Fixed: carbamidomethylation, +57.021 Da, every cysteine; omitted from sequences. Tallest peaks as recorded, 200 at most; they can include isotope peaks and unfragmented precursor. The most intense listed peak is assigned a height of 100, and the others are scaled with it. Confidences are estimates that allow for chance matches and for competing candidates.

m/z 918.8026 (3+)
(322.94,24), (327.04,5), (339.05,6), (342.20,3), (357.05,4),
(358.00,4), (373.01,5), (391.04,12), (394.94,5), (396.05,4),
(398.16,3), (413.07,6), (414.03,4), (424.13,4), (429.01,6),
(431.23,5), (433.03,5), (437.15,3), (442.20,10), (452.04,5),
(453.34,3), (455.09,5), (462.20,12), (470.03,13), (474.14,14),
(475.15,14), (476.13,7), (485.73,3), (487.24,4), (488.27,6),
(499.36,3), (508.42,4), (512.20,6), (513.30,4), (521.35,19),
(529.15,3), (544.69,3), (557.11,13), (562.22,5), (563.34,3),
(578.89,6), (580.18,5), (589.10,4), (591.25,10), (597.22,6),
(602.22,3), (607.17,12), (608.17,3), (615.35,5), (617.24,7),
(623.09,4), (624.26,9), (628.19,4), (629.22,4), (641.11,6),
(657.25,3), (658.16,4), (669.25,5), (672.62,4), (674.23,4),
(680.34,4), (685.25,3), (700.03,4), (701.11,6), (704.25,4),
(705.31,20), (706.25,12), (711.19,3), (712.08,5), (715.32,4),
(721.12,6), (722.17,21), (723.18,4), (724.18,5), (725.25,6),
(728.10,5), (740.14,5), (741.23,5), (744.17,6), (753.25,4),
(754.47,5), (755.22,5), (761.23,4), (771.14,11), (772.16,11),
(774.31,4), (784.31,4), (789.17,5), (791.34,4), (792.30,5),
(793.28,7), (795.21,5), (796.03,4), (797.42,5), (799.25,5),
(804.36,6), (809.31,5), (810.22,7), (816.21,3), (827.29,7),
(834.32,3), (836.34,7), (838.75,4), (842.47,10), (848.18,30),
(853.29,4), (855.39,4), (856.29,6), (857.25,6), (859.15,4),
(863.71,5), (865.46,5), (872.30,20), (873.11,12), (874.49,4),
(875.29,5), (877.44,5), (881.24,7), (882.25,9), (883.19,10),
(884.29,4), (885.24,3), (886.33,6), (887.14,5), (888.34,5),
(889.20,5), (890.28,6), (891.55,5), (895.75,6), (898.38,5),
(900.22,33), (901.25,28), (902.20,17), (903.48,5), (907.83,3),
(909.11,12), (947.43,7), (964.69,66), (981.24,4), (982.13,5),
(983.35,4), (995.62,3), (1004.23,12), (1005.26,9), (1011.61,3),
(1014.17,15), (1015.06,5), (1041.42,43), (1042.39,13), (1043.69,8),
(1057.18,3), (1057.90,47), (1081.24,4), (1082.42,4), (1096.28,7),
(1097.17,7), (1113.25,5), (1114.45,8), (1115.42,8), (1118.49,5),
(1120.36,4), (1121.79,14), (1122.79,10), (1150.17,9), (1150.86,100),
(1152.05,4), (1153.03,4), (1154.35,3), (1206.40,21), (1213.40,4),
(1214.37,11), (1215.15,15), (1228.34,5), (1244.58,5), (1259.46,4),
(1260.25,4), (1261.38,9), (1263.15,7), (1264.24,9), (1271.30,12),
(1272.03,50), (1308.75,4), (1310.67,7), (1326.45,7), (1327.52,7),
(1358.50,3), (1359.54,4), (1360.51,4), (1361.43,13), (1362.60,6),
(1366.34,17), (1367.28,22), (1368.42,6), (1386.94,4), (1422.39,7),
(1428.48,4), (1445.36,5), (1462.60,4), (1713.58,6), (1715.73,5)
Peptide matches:
1. LVNQGESVAICEQIGDPATSKGPVER (confidence 99%)
Elemental formula: C115H192N34O42S
Calculated mass: 2753.3654 Da
Mass error: +7.5 ppm
Precursor neutral mass: 2753.386 Da
Marked peaks:
1150.86 → y22++
964.69 → y18++
1272.03 → y24++
1057.90 → y20++
1041.42 → y10+
848.18 → y24+++ or b16-H2O++
872.30 → y16++
521.35 → y10++
1014.17 → y19++
557.11 → y5+
1042.39 → y10+ isotope
624.26 → b6-NH3+
512.20 → b5+
898.38 → b9+
1011.61 → b10+

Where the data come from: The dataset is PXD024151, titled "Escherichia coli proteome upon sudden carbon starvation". Species of origin: Escherichia coli. The study compares the proteome of Escherichia coli in exponential growth in LB with cells that were suddenly shifted to carbon-free M9 salts for 4 hours. Each condition has two biological replicates, analysed label-free. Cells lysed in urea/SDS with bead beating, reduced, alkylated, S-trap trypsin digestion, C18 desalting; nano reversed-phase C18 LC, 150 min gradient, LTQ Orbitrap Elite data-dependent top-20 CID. Conditions of this sample: material: cells. Proteolytic enzyme: trypsin. These are CID spectra acquired on LTQ Orbitrap Elite. Fragment masses are of low resolution, good to about 0.5 m/z.